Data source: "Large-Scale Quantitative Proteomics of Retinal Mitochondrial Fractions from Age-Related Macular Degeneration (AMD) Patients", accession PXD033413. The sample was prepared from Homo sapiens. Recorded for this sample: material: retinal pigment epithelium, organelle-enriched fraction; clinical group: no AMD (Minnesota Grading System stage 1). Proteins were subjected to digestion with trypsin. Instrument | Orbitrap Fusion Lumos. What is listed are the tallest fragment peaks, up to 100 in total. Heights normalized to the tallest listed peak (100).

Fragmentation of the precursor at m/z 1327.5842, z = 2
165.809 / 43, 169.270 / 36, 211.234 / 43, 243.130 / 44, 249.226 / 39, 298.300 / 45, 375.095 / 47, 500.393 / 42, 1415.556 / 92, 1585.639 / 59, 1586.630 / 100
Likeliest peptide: ELASAGLYYTGIGDQVQC[+57.0215]FC[+57.0215]C[+57.0215]GGK [weak]
Explained peaks:
1586.630  y14 M+1
1415.556  y12
1585.639  y14
243.130  b2